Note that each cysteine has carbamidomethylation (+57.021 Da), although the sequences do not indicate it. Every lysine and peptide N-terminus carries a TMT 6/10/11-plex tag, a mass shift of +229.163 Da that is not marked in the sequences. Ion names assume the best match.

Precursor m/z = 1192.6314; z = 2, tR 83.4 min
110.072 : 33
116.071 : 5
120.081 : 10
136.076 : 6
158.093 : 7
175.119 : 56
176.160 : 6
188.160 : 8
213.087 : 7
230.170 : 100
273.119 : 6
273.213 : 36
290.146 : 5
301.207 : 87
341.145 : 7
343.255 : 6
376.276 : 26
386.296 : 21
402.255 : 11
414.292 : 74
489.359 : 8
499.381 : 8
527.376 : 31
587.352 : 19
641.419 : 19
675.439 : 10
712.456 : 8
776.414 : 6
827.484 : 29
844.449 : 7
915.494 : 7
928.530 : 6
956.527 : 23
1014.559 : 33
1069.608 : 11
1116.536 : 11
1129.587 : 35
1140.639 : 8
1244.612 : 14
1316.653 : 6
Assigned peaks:
mz,ion
175.12,y1 +R
290.15,y2 +D
587.35,y5 +ALL
844.45,y8 +GAE
915.49,y9 +A
1014.56,y10 +V
1129.59,y11 +D
1244.61,y12 +N[Deamidated]
301.21,b1 +A
414.29,b2 +L
527.38,b3 +I
641.42,b4 +N
712.46,b5 +A
827.48,b6 +D
956.53,b7 +E
1069.61,b8 +L
1140.64,b9 +A
158.09,y1-NH3
273.12,y2-NH3
273.21,a1
386.30,a2
499.38,a3
928.53,a7
230.17,whole tag
Interpretation: ALINADELAN[Deamidated]DVAGAEALLDR
Assignment confidence: 99%
Modifications: deamidation on N10
Monoisotopic mass: 2383.2434 Da
Precursor error: +2.0 ppm
Protein: Spectrin alpha chain, non-erythrocytic 1 (Sptan1, P16546)
Residues: 382-402
Organism: Mus musculus

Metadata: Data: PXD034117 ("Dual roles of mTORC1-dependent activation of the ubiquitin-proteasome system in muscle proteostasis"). Sample organism: Mus musculus. Sample conditions: material: skeletal muscle. For digestion, trypsin was used. MS used: Q Exactive HF.